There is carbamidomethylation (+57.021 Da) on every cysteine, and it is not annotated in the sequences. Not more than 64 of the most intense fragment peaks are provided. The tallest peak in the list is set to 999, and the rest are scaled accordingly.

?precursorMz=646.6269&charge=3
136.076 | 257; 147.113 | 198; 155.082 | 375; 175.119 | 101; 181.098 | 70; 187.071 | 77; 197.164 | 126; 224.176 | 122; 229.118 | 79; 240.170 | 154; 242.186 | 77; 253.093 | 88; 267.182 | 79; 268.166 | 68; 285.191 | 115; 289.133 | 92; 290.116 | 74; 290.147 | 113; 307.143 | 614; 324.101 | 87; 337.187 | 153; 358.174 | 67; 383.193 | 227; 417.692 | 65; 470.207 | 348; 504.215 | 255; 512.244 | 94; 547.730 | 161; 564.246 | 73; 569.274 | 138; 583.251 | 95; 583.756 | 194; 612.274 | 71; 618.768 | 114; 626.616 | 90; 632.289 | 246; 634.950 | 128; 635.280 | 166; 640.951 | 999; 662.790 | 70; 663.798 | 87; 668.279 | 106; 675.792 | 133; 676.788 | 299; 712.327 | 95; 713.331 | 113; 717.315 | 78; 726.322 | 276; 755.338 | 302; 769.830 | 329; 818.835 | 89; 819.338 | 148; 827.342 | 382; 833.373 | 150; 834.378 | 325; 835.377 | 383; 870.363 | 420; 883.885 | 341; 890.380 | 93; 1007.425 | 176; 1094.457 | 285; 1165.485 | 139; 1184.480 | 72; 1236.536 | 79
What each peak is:
ion	m/z
y1	147.113
y2	307.143
y3	470.207
y4	569.274
y6	755.338
y7	870.363
y8	1007.425
y8^2+	504.215
y9	1094.457
y9^2+	547.730
y10	1165.485
y10^2+	583.251
y11	1236.536
y11^2+	618.768
y12^2+	675.792
y14^2+	769.830
y15^2+	827.342
y16^2+	883.885
b2	285.191
y2-18	289.133
y2-17	290.116
y13-18^2+	717.315
y15-17^2+	818.835
b2-18	267.182
b2-17	268.166
b3-17	383.193
b11-17^2+	583.756
b13-17^2+	676.788
precursor-17^3+	640.951
int GE	187.071
int LD	229.118
int HD	253.093
int YC	324.101
int TNAA	358.174
Y immonium	136.076
y15-17^2+ isotope	819.338
Call: [+43.0058]-KLDSTNAASHDGEVYCK (confidence 0.90)
Precursor error: +0.2 ppm; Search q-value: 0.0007; Order not shown by the fragments: S4-T5, G12-E13

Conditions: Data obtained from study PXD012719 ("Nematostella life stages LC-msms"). Sample source (organism): Nematostella vectensis. Digestion of the proteins employed trypsin. Note that the data were acquired on Q Exactive with HCD fragmentation.